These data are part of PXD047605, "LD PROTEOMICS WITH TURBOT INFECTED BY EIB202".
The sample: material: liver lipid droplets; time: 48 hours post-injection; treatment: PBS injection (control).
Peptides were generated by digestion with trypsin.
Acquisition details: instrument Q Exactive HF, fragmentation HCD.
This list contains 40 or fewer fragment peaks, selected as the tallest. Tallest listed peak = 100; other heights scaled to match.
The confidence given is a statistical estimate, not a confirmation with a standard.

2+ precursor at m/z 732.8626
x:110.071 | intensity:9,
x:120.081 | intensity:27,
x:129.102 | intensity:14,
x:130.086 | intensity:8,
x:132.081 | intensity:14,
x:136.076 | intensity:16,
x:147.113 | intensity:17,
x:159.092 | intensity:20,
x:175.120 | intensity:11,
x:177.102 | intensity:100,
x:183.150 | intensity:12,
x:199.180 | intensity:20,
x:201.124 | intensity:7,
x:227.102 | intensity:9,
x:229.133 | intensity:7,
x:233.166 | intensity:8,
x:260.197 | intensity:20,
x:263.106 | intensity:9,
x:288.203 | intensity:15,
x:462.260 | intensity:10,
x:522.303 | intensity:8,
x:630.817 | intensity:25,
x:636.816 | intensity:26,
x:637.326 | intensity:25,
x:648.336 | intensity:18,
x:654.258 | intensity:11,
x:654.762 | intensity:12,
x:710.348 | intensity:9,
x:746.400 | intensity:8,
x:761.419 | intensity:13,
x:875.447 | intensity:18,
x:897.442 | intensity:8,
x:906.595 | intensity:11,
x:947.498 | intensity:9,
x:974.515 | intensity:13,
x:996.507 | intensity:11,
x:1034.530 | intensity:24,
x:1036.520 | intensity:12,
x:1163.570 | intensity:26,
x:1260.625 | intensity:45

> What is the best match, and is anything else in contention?
[Carbamidomethyl]-FPESWLWSDIK
Confidence: probable

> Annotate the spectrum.
120.081 is Imm-F; 129.102 is y1-H2O; 130.086 is y1-NH3; 147.113 is y1; 159.092 is Imm-W; 177.102 is a1; 227.102 is int. PE; 260.197 is y2; 462.260 is y4; 630.817 is y10^2; 648.336 is y5; 761.419 is y6; 947.498 is y7; 1034.530 is y8; 1163.570 is y9; 1260.625 is y10

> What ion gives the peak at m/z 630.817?
The peak at m/z 630.817 is the ion y10^2, which here means the last 10 residues (PESWLWSDIK), charge 2+.

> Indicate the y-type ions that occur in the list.
y1, y2, y4, y5, y6, y7, y8, y9 and y10.